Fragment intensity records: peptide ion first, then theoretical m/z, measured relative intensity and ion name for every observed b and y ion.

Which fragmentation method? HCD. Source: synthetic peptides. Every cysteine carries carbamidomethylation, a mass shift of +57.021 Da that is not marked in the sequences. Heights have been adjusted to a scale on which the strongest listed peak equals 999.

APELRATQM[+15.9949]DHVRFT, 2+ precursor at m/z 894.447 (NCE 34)
[169.0972,83] b2+; [298.1397,111] b3+; [411.2238,27] b4+; [423.2350,94] y3+; [522.3035,83] y4+
[567.3250,97] b5+; [633.7984,55] b11++; [659.3624,999] y5+; [745.8802,98] y12++; [761.3832,70] b13++
[774.3893,60] y6+; [867.4683,58] b8+; [1049.4833,30] y8+; [1129.5306,177] b10+

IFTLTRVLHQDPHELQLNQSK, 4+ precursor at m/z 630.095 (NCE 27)
[147.1128,197] y1+; [234.1448,129] y2+; [261.1598,176] b2+; [362.2034,65] y3+; [362.2074,65] b3+
[476.2463,63] y4+; [548.7909,130] y9++; [589.3304,88] y5+; [597.3173,999] y10++; [662.8723,434] b11++
[681.6959,72] y17+++; [717.3890,73] y6+; [719.3906,122] y18+++; [719.3919,122] b18+++; [753.0731,508] y19+++
[802.0959,327] y20+++; [830.4730,95] y7+; [844.4493,70] b14++; [959.5156,141] y8+; [1193.6273,53] y10+

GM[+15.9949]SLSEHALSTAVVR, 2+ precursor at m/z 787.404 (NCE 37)
[175.1190,519] y1+; [205.0641,486] b2+; [292.0962,411] b3+; [477.2800,502] y9++; [492.2122,249] b5+
[632.3726,691] y6+; [745.4567,715] y7+; [816.4938,999] y8+; [953.5527,783] y9+; [1082.5953,403] y10+
[1169.6273,654] y11+

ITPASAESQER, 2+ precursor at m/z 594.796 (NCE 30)
[175.1190,45] y1+; [215.1390,95] b2+; [487.7305,999] y9++; [519.2521,35] y4+; [538.2543,70] y10++
[648.2947,40] y5+; [806.3639,182] y7+; [877.4010,62] y8+; [974.4537,192] y9+

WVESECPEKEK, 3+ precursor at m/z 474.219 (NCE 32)
[147.1128,234] y1+; [276.1554,122] y2+; [286.1550,121] b2+; [315.6765,177] y5++; [395.6918,222] y6++
[404.2504,237] y3+; [415.1976,46] b3+; [460.2131,52] y7++; [503.7291,271] y8++; [533.2930,93] y4+
[568.2504,300] y9++; [573.2502,17] b9++; [617.7846,211] y10++; [630.3457,999] y5+; [790.3763,254] y6+
[919.4189,89] y7+; [1006.4510,253] y8+; [1135.4935,52] y9+

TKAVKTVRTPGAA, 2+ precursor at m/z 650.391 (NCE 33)
[230.1499,423] b2+; [301.1870,366] b3+; [315.1663,162] y4+; [400.2554,302] b4+; [450.7667,142] y9++
[500.3009,96] y10++; [528.3504,101] b5+; [535.8195,350] y11++; [572.3151,141] y6+; [599.8669,160] y12++
[605.8669,164] b12++; [671.3835,219] y7+; [772.4312,893] y8+; [900.5261,999] y9+; [985.6153,94] b9+
[999.5945,517] y10+; [1070.6317,652] y11+

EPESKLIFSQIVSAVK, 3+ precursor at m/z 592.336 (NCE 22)
[147.1128,236] y1+; [227.1026,38] b2+; [246.1812,57] y2+; [308.7050,90] y6++; [317.2183,58] y3+
[372.7343,74] y7++; [399.2238,45] b7++; [404.2504,280] y4+; [416.2504,287] y8++; [472.7580,142] b8++
[489.7846,198] y9++; [503.3188,999] y5+; [516.2740,156] b9++; [580.3033,501] b10++; [616.4028,705] y6+
[636.8453,318] b11++; [684.3563,68] b6+; [686.3796,75] b12++; [744.4614,233] y7+; [765.4141,62] b14++
[797.4404,203] b7+; [814.9484,121] b15++; [944.5088,172] b8+; [978.5618,89] y9+; [1031.5408,76] b9+
[1091.6459,51] y10+; [1159.5994,117] b10+

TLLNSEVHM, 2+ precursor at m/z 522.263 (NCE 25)
[150.0583,25] y1+; [215.1390,593] b2+; [287.1172,105] y2+; [328.2231,81] b3+; [386.1856,44] y3+
[415.1973,117] y7++; [442.2660,18] b4+; [447.7376,17] b8++; [471.7393,39] y8++; [515.2283,33] y4+
[602.2603,139] y5+; [716.3032,428] y6+; [829.3873,999] y7+; [942.4713,20] y8+

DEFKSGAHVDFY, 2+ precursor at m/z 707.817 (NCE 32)
[182.0812,150] y1+; [245.0768,575] b2+; [329.1496,242] y2+; [392.1452,61] b3+; [404.6848,6] y7++
[436.6985,494] b8++; [444.1765,19] y3+; [486.2327,124] b9++; [512.2484,42] y9++; [520.2402,15] b4+
[543.2449,13] y4+; [543.7462,999] b10++; [585.7825,84] y10++; [607.2722,43] b5+; [617.2804,71] b11++
[650.3038,15] y11++; [664.2937,19] b6+; [680.3038,82] y5+; [735.3308,121] b7+; [751.3409,17] y6+
[808.3624,47] y7+; [872.3897,180] b8+; [895.3945,187] y8+; [971.4581,82] b9+; [1023.4894,104] y9+
[1086.4851,80] b10+; [1170.5579,46] y10+; [1233.5535,11] b11+